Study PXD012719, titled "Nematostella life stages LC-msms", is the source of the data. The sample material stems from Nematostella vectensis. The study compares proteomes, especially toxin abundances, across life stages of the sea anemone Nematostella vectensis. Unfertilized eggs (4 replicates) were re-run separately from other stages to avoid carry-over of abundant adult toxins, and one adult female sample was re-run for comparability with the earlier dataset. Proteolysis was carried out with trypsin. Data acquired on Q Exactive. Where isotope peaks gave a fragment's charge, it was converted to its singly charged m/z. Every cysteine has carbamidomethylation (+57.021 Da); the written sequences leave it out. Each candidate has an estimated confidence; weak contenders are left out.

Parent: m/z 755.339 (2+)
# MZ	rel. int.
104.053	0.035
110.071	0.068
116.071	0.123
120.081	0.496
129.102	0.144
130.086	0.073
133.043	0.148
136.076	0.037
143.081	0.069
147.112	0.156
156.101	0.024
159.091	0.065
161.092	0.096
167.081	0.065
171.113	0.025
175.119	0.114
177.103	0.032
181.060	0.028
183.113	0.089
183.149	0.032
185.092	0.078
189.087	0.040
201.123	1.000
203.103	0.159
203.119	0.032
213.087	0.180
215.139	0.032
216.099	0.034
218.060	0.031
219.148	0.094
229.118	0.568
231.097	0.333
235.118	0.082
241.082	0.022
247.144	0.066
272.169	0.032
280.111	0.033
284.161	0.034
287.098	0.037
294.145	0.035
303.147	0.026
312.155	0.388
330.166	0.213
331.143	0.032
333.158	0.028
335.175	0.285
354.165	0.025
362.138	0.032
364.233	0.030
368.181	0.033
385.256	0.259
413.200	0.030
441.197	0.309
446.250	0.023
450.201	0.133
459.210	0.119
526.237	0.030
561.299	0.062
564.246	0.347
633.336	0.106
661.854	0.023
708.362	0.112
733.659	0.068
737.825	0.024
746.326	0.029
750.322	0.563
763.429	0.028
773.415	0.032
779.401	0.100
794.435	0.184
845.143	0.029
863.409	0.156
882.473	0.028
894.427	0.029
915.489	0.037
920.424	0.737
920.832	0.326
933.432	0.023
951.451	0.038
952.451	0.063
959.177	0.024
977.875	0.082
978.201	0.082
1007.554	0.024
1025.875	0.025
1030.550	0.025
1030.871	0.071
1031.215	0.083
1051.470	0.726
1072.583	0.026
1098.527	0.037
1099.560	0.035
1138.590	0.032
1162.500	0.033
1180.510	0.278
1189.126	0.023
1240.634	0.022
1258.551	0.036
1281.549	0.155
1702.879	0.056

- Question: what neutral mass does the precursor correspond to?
  The neutral mass is 1508.663 Da, from (m/z − 1.00728) × 2.

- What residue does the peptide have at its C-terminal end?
  Lysine, i.e. K.

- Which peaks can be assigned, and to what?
  147.112 y1 +K
335.175 y3 +GM
450.201 y4 +D
564.246 y5 +N
750.322 y6 +W
863.409 y7 +L
920.424 y8 +G
1051.470 y9 +M
526.237 y9++
1180.510 y10 +E
1281.549 y11 +T
229.118 b2 +DL
330.166 b3 +T
459.210 b4 +E
129.102 y1-H2O
130.086 y1-NH3
1162.500 y10-H2O
312.155 b3-H2O
441.197 b4-H2O
201.123 a2
746.326 p-H2O++
171.113 internal GL
203.103 internal TE-CO
213.087 internal TE-H2O
215.139 internal LT
231.097 internal TE
287.098 internal NDG
362.138 internal TEM
104.053 imm(M)
159.091 imm(W)

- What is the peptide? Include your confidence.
  DLTEMGLWNDGMK
Posterior probability: 99%

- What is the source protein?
  Ribonucleoside-diphosphate reductase (NEMVEDRAFT_v1g158066, A7RFW8), residues 657 to 669.

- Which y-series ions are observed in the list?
  y1, y3, y4, y5, y6, y7, y8, y9, y10 and y11.

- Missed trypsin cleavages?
  Count: 0.